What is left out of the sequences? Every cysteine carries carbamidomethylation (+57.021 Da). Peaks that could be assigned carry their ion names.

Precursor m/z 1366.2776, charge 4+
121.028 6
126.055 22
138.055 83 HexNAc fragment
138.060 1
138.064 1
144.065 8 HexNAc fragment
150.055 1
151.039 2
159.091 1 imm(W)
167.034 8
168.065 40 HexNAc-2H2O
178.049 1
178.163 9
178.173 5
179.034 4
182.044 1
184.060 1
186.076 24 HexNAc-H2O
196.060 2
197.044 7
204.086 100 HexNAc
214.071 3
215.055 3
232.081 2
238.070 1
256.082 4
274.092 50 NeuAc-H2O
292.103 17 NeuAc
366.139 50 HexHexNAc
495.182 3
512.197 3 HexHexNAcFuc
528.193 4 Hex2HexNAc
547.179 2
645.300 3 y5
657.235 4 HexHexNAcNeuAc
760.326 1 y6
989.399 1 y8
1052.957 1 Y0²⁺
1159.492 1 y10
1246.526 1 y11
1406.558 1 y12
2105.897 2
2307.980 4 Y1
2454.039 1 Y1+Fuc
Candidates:
* LDWLGNCSGLNDDSYGYR, glycosylated (about 3356 Da of glycan, composition uncertain), taking the precursor as the M+1 isotope peak (confidence 90%)

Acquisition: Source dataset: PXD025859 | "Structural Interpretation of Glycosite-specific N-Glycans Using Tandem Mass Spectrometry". The sample: organism: Mus musculus; material: brain; treatment: untreated; extract: C18 desalting, MAX then HILIC glycopeptide enrichment. Digestion enzyme: trypsin. Run on Orbitrap Fusion Lumos, fragmented with HCD.